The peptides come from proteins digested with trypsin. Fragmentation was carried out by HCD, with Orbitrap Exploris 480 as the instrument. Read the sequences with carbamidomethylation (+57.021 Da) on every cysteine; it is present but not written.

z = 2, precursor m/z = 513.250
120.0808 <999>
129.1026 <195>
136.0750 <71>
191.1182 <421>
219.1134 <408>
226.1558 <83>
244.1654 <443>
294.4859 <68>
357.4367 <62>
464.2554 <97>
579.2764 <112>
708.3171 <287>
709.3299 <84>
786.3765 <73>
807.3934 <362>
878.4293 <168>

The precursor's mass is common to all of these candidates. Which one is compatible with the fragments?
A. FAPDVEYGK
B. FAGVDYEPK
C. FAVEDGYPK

FAVEDGYPK, listed as C.

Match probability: 0.99
Marked peaks:
ion	m/z
immonium F	120.0808
y1-H2O	129.1026
immonium Y	136.0750
a2	191.1182
b2	219.1134
y2-H2O	226.1558
y2	244.1654
y4	464.2554
y5	579.2764
y6	708.3171
y7	807.3934
y8	878.4293